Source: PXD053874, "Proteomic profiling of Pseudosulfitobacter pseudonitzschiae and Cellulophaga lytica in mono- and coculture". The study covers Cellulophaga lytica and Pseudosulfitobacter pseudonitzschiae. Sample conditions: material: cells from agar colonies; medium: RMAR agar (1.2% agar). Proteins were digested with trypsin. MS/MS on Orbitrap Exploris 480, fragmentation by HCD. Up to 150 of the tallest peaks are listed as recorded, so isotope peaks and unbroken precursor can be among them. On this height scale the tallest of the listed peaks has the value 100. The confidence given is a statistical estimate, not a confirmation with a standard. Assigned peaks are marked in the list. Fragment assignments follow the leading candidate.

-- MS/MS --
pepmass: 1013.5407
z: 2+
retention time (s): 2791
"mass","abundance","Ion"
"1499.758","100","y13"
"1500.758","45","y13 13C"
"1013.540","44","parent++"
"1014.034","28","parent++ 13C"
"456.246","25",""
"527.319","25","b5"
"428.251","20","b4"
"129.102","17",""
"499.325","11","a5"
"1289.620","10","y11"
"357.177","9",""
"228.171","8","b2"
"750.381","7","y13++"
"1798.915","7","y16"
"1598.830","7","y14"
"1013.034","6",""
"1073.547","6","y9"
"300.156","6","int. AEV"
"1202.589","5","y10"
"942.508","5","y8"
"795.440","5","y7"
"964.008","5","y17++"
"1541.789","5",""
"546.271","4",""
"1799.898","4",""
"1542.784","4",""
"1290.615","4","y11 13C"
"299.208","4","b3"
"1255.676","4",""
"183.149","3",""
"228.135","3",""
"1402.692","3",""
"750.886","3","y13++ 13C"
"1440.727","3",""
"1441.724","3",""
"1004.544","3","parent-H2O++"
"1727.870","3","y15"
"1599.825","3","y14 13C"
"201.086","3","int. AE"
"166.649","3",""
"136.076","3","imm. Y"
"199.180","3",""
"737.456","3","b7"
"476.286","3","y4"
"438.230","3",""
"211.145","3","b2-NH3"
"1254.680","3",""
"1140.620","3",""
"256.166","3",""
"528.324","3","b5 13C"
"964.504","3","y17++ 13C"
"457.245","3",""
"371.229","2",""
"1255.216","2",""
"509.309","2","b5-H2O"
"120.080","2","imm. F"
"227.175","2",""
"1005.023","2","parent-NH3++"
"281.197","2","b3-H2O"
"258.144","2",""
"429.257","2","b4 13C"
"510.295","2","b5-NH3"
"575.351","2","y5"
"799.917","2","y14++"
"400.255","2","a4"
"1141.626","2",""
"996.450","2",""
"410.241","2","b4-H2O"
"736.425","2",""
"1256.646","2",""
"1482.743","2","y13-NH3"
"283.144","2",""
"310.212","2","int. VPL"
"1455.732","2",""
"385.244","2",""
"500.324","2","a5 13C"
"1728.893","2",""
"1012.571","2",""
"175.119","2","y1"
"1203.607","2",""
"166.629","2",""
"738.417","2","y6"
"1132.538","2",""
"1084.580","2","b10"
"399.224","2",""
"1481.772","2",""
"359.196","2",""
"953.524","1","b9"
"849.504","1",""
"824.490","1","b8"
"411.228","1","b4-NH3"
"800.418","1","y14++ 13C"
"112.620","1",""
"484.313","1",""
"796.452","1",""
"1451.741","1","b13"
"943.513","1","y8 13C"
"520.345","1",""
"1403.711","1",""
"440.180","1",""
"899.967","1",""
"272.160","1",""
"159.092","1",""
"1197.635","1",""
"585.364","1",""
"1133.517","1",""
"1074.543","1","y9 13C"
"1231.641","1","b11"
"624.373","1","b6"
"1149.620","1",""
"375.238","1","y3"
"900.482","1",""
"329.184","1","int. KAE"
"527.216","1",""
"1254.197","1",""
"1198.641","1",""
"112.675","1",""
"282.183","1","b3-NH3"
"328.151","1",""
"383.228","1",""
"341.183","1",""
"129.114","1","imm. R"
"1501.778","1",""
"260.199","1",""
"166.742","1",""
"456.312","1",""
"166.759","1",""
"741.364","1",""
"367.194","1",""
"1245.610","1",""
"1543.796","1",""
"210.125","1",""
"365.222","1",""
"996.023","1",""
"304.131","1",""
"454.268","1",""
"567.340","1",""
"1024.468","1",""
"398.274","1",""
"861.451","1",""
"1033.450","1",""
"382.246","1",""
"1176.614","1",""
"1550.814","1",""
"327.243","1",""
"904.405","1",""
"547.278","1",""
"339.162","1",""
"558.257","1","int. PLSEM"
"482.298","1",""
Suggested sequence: VKAEVPLSEMFGYVTSLR
P(correct): 99%
Modified residues: none; Calculated mass: 2025.0605 Da; Share of listed intensity explained: 68%; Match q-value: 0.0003; Source protein: Elongation factor G (fusA, F0REZ0); Residues: 657-674; Order not fixed by the main ion series: S16-L17